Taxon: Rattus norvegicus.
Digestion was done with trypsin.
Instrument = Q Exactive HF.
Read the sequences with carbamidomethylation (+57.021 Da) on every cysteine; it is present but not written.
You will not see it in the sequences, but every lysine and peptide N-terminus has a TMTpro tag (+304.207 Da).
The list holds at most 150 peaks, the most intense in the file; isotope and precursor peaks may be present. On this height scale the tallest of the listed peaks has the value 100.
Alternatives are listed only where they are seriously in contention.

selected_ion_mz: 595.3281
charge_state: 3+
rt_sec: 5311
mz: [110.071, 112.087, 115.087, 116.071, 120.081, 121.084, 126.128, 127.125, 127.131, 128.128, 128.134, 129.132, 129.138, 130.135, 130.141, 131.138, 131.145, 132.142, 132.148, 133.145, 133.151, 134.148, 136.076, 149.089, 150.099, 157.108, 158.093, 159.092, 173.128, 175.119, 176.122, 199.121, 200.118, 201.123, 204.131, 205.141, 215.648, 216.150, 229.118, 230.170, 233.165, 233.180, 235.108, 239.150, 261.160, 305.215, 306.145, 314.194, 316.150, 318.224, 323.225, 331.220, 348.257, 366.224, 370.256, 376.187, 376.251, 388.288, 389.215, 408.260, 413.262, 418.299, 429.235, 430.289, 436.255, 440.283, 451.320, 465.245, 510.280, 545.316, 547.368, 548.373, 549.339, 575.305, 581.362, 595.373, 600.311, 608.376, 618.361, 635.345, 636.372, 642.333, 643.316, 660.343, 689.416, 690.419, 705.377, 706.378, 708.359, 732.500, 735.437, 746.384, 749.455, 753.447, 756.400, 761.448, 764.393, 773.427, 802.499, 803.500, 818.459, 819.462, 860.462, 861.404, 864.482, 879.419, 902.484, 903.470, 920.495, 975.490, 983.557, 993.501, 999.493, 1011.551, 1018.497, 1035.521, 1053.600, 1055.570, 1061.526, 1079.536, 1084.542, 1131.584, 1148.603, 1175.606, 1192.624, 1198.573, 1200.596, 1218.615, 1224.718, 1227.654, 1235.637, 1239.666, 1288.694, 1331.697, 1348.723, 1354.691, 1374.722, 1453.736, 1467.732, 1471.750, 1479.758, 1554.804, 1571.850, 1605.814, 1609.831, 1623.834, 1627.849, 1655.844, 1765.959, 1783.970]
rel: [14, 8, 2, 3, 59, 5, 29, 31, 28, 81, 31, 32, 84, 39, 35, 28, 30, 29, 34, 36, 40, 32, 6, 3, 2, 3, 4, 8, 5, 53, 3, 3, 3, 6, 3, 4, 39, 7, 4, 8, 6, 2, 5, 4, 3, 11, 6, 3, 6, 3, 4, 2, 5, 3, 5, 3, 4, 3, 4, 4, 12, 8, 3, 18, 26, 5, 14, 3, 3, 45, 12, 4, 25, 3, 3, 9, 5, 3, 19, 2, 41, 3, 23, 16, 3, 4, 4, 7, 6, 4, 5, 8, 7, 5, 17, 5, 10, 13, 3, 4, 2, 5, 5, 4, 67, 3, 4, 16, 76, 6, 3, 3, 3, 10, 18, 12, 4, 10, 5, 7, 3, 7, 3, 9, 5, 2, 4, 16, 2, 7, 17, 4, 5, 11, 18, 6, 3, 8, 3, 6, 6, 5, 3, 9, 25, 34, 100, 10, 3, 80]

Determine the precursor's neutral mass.
Subtract 1.00728 from the m/z and multiply the result by 3: 1782.962 Da.

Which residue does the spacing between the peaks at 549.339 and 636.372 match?
A difference of 87.033 is observed; it matches serine (S), residue mass 87.032.

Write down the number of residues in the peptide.
The peptide has 12 residues.

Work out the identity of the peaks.
ion	m/z
imm R-NH3	112.09
imm F	120.08
imm F 13C	121.08
reporter	126.13
reporter	127.13
reporter	127.13
reporter	128.13
reporter	128.13
reporter	129.13
reporter	129.14
reporter	130.14
reporter	130.14
reporter	131.14
reporter	131.15
reporter	132.14
reporter	132.15
reporter	133.15
reporter	133.15
reporter	134.15
y1-H2O	157.11
y1-NH3	158.09
internal LS-CO	173.13
y1	175.12
y1 13C	176.12
internal LS	201.12
y3++	215.65
y3++ 13C	216.15
internal LD	229.12
internal FL-CO	233.17
internal FL	261.16
whole tag	305.22
y2-NH3	314.19
internal SLD	316.15
y2	331.22
internal LDF	376.19
a1	408.26
y3-NH3	413.26
internal LSLD	429.24
y3	430.29
b1	436.26
y4	545.32
b2	549.34
a3	608.38
b3-H2O	618.36
b3	636.37
y5-H2O	642.33
y5-NH3	643.32
y5	660.34
b4	749.46
y6-NH3	756.40
y6	773.43
b5	864.48
y7-H2O	902.48
y7-NH3	903.47
y7	920.50
a6	983.56
b6	1011.55
y8-NH3	1018.50
y8	1035.52
y9-NH3	1131.58
y9	1148.60
y10-NH3	1218.62
y10	1235.64
b8	1239.67
y11-NH3	1331.70
y11	1348.72
b9	1354.69
precursor	1783.97

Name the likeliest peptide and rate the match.
MLSLDFLDDVRR - very strong

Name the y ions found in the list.
y1, y2, y3, y4, y5, y6, y7, y8, y9, y10 and y11.

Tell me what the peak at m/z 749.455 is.
The peak at m/z 749.455 comes from b4, that is, the first 4 residues (MLSL), charge 1+.

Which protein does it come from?
Signal peptidase complex catalytic subunit SEC11A (Sec11a, P42667), residues 1 to 12; it is shared, with other genes numbering 1.

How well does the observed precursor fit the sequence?
Taking 595.3280 as the calculated m/z, the error equals +0.1 ppm.